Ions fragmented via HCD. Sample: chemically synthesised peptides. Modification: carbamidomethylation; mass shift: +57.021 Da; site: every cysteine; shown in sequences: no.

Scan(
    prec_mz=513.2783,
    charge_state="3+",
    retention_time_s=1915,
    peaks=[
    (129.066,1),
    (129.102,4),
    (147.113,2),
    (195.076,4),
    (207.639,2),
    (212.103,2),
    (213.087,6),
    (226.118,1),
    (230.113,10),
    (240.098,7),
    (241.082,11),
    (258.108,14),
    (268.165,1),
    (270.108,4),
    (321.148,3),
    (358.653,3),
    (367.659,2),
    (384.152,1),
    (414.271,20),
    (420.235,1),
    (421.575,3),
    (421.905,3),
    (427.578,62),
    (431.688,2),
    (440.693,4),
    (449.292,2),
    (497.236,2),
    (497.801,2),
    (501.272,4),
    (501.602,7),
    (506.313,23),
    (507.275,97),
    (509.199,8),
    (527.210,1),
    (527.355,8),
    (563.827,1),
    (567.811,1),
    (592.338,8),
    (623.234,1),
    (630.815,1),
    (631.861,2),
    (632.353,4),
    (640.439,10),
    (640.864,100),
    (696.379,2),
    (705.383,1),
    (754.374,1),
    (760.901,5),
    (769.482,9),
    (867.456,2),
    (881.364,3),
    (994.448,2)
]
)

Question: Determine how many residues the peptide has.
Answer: Number of residues: 14.

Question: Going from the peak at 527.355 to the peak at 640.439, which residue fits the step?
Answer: A difference of 113.084 is observed; it matches leucine or isoleucine (L/I), residue mass 113.084.

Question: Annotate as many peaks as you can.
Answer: 147.113 = y1; 414.271 = y4; 207.639 = y4++; 527.355 = y5; 640.439 = y6; 769.482 = y7; 449.292 = y8++; 506.313 = y9++; 563.827 = y10++; 592.338 = y11++; 640.864 = y12++; 427.578 = y12+++; 705.383 = y13++; 258.108 = b2; 527.210 = b5; 129.102 = y1-H2O; 497.801 = y9-NH3++; 631.861 = y12-H2O++; 632.353 = y12-NH3++; 696.379 = y13-H2O++; 240.098 = b2-H2O; 241.082 = b2-NH3; 509.199 = b5-H2O; 881.364 = b8-NH3; 440.693 = b8-H2O++; 994.448 = b9-NH3; 497.236 = b9-H2O++; 630.815 = b12-H2O++; 230.113 = a2; 507.275 = prec-H2O+++; 268.165 = int LPG; 270.108 = int PGD; 384.152 = int PGDN

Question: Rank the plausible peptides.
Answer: {"QEPGDNKEILPGLK": "99%"}